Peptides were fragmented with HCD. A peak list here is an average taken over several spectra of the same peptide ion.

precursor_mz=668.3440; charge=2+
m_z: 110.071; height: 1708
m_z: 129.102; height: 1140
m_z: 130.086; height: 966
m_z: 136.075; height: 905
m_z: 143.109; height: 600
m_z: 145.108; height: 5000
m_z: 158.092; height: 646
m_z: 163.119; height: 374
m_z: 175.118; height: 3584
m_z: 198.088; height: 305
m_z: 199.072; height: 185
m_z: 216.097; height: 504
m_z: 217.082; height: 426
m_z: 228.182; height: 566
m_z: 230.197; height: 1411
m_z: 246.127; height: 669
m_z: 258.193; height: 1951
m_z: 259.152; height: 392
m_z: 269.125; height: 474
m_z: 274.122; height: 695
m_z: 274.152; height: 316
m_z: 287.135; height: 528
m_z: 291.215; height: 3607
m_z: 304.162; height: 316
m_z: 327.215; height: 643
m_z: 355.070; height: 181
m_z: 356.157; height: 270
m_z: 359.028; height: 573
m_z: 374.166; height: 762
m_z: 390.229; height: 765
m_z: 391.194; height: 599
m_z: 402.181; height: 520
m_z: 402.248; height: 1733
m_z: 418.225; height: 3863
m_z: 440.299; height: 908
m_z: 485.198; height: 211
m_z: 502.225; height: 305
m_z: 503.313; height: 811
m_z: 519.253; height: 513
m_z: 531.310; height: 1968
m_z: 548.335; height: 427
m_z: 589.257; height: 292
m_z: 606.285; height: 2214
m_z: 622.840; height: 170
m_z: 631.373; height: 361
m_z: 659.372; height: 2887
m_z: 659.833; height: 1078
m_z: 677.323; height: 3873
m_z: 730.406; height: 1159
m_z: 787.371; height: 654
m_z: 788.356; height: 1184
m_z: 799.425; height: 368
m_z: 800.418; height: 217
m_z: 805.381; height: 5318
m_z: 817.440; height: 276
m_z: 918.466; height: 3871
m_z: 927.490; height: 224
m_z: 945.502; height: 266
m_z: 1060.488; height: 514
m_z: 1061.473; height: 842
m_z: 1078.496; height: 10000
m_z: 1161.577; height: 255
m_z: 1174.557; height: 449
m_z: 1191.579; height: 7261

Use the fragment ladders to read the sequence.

The precursor m/z of 668.3440 at charge 2+ translates to a neutral mass of 1334.673 Da.

For the y series, read from the C-terminus and start from water plus a proton (19.018):
y1 175.118: +156.100 = R
y2 304.162: +129.044 = E
y3 391.194: +87.032 = S
y4 519.253: +128.059 = Q
y5 606.285: +87.032 = S
y6 677.323: +71.038 = A
y7 805.381: +128.058 = Q
y8 918.466: +113.085 = L/I
y ion 1078.496: +160.030 = possibly C + G (order not shown)
Subtract the last y ion from the whole peptide (MH+): 257.18 = L/I with the terminal +144.10

b-ion ladder, read starting at the N-terminus, from a single proton (1.007):
b1 258.193: +257.186 = L/I with the terminal +144.10
b ion 418.225: +160.032 = possibly C + G (order not shown)
b ion 531.310: +113.085 = L/I
b ion 659.372: +128.062 = Q
b ion 730.406: +71.034 = A
b ion 817.440: +87.034 = S
b ion 945.502: +128.062 = Q
b ion 1161.577: +216.075 = possibly C + L/I, or D + T, or E + S (order not shown)
From the final b ion to the whole peptide (MH+ minus water): 156.09 = R

Partial sequence: [+144.1021]-L(160.032 Da)LQASQSER. Any L could be I.

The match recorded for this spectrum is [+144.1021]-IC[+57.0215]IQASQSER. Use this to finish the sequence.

Gap 160.032 -> C[+57.0215] (160.031)
Peptide mass: 1334.673 Da (calculated).

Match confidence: very high
Peak annotations: y1 at 175.118, y2 at 304.162, y3 at 391.194, y4 at 519.253, y5 at 606.285, y6 at 677.323, y7 at 805.381, y8 at 918.466, y9 at 1078.496, b1 at 258.193, b2 at 418.225, b3 at 531.310, b4 at 659.372, b5 at 730.406, b6 at 817.440, b7 at 945.502, b9 at 1161.577, y1-NH3 at 158.092, y2-NH3 at 287.135, y3-NH3 at 374.166, y4-NH3 at 502.225, y5-NH3 at 589.257, y7-H2O at 787.371, y7-NH3 at 788.356, y9-H2O at 1060.488, y9-NH3 at 1061.473, b6-H2O at 799.425, b6-NH3 at 800.418, b7-H2O at 927.490, a1 at 230.197, a2 at 390.229, a3 at 503.313, a4 at 631.373, precursor-NH3²⁺ at 659.833, int. SQ-H2O at 198.088, int. SE-H2O at 199.072, int. SQ at 216.097, int. SE at 217.082, int. C[+57.0215]I-CO at 246.127, int. C[+57.0215]I at 274.122, int. C[+57.0215]IQ at 402.181, whole tag at 145.108